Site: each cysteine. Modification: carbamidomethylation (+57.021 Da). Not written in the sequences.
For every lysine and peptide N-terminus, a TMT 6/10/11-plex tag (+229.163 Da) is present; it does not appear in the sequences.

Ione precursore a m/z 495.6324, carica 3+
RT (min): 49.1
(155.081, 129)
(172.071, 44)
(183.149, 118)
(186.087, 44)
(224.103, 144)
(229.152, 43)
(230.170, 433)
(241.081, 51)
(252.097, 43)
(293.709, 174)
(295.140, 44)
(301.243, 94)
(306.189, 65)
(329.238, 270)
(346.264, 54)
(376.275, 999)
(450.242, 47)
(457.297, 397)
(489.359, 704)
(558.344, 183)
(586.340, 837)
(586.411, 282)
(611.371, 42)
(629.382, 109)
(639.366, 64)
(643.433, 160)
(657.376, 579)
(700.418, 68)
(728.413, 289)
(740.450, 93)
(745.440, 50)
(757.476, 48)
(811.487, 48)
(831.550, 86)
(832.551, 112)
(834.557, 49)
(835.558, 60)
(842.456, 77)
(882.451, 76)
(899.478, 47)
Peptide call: VQEAANGPLK, probability 99%
Modifications: only the fixed ones; Chemical formula: C60[13C]8H115N15[15N]2O19; Explained intensity: 86%; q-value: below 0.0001; Species: Drosophila melanogaster; Order not fixed by the main ion series: none
Marked peaks:
(155.081, 129) internal GP
(172.071, 44) internal NG
(183.149, 118) ?
(186.087, 44) internal AN
(224.103, 144) ?
(229.152, 43) ?
(230.170, 433) tag ion
(241.081, 51) ?
(252.097, 43) ?
(293.709, 174) y3^2
(295.140, 44) ?
(301.243, 94) a1
(306.189, 65) ?
(329.238, 270) b1
(346.264, 54) ?
(376.275, 999) y1
(450.242, 47) ?
(457.297, 397) b2
(489.359, 704) y2
(558.344, 183) a3
(586.340, 837) b3
(586.411, 282) y3
(611.371, 42) ?
(629.382, 109) a4
(639.366, 64) b4-H2O
(643.433, 160) y4
(657.376, 579) b4
(700.418, 68) a5
(728.413, 289) b5
(740.450, 93) y5-NH3
(745.440, 50) ?
(757.476, 48) y5
(811.487, 48) y6-NH3
(831.550, 86) ?
(832.551, 112) ?
(834.557, 49) ?
(835.558, 60) ?
(842.456, 77) b6
(882.451, 76) b7-NH3
(899.478, 47) b7

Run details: This one is from Drosophila melanogaster. Recorded for this sample: material: embryos; time: 18-24 h after egg laying; extract: anti-HA immunoprecipitation; mixed conditions: BRWD3-HA IP and Oregon-R control IP, 3 replicates each. Proteins were proteolysed with trypsin. Acquired on Orbitrap Fusion with HCD.